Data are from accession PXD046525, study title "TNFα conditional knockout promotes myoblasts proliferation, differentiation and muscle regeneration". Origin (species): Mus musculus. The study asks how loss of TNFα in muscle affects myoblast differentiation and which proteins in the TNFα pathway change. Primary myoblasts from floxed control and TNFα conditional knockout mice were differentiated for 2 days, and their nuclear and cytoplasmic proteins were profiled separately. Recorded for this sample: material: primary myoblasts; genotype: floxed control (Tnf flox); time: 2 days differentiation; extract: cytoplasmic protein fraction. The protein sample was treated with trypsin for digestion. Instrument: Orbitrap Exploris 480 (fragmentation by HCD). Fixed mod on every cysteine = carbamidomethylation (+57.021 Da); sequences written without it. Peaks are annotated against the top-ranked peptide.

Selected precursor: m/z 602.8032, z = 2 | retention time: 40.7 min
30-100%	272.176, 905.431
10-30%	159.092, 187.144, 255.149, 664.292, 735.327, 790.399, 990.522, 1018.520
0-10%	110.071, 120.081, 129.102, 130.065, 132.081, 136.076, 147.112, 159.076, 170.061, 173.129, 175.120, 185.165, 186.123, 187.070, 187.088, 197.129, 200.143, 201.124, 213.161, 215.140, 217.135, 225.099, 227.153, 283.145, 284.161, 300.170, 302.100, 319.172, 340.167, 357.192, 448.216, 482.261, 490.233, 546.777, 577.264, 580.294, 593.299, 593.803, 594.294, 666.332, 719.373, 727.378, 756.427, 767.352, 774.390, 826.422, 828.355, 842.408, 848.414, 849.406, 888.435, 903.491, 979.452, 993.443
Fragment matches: y9+ 905.431; a2+ 272.176; y7+ 735.327; immonium W 159.092; y10+ 1018.520; y6+ 664.292; b2+ 300.170; b3+ 357.192; y8+ 848.414; y1+ 175.120; p-NH3++ 594.294; y4+ 448.216; p-H2O++ 593.803; y3+ 319.172; int EG 187.070; int AS 159.076; y5+ 577.264
Leading candidate: WIGLASEEGSR
Estimated confidence: 99%
Lower-ranked matches: none
Modified residues: none | Chemical formula: C52H81N15O18 | Monoisotopic mass: 1203.5884 Da | Intensity explained: 51% | Cleavages seen: 9 of 10 | Protein: C-type mannose receptor 2 (Mrc2, Q64449) | Location: 1183-1193 | Species: Mus musculus | Neutral mass: 1203.592 Da | Termini: one end was not made by the enzyme